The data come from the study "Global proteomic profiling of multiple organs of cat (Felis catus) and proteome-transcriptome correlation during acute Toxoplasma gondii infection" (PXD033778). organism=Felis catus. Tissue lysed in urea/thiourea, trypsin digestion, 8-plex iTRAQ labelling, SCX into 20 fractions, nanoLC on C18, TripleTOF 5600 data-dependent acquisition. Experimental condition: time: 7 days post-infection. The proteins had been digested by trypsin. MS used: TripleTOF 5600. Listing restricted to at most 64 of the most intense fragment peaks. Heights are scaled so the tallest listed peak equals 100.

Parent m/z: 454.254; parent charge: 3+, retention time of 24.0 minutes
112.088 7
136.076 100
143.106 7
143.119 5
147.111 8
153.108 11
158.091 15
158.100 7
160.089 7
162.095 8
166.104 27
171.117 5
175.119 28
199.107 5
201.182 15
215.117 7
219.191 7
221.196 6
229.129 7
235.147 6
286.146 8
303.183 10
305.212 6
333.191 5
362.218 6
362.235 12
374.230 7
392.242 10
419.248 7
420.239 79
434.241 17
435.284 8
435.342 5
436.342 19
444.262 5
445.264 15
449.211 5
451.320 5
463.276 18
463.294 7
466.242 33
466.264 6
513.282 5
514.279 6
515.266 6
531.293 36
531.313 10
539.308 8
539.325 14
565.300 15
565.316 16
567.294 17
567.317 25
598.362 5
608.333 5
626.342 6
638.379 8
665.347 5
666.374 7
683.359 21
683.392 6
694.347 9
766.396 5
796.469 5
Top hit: [iTRAQ8plex]-GTYGIVYAGR
Estimated confidence: high
Competing matches: [iTRAQ8plex]-GTYGLVYAGR - very low
Mods: an iTRAQ 8-plex tag on the N-terminus
Formula: C55[13C]7H97N16[15N]O17
Theoretical neutral mass: 1359.7454 Da
Observed mass: 1359.740 Da
Residues whose order the peaks leave open: A8-G9
Fragment ions (first sequence):
112.09 imm(R-NH3)
136.08 imm(Y)
158.09 y1-NH3
175.12 y1
215.12 y2-NH3
286.15 y3-NH3
303.18 y3
305.21 intact tag
362.24 b1
435.28 a2
445.26 b2-H2O
449.21 y4-NH3
463.28 b2
466.24 y4
565.32 y5
608.33 b3-H2O
626.34 b3
665.35 b4-H2O
683.36 b4